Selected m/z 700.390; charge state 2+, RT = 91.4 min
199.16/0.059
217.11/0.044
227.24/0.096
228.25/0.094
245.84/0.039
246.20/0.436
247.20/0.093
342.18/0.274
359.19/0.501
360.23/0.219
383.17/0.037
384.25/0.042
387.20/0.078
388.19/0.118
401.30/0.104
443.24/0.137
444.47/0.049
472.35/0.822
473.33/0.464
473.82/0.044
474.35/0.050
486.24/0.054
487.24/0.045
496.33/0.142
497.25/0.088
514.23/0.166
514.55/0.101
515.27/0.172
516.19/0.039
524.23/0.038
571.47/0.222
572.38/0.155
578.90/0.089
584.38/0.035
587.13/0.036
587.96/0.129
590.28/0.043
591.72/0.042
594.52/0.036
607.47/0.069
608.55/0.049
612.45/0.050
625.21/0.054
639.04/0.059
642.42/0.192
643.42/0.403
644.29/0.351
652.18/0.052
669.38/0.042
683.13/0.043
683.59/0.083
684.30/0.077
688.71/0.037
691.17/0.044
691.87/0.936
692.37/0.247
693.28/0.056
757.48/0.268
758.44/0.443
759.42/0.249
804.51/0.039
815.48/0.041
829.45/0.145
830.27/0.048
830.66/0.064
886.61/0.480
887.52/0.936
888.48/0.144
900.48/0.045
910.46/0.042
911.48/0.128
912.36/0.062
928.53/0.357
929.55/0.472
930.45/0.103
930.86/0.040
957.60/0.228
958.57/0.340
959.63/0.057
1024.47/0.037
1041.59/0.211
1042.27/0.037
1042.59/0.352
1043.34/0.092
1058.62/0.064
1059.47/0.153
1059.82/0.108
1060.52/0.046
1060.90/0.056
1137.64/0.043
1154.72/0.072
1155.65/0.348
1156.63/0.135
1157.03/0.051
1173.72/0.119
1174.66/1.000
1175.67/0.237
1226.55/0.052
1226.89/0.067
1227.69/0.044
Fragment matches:
mz,ion
246.20,y2 +AR
359.19,y3 +L
472.35,y4 +L
571.47,y5 +V
642.42,y6 +A
757.48,y7 +D
886.61,y8 +E
957.60,y9 +A
1058.62,y10 +T
1173.72,y11 +D
227.24,b2 +LL
342.18,b3 +D
443.24,b4 +T
514.23,b5 +A
643.42,b6 +E
758.44,b7 +D
829.45,b8 +A
928.53,b9 +V
1041.59,b10 +L
1154.72,b11 +L
496.33,b5-H2O
910.46,b9-H2O
199.16,a2
486.24,a5
900.48,a9
691.87,precursor-H2O²⁺
759.42,b7 iso1
830.27,b8 iso1
ID: LLDTAEDAVLLAR, probability 99%
Molecular formula: C61H106N16O21
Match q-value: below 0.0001
Residues the ladder does not order: A12-R13

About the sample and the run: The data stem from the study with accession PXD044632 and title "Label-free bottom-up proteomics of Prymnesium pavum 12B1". The sample derives from Prymnesium parvum. Sample conditions: strain: 12B1; material: lyophilized cell pellet; extract: tryptic peptides (urea/SDS lysate). enzyme=trypsin. Fragmentation by CID; spectra measured on Orbitrap Fusion. MS2 resolution: low (0.5 m/z tolerance).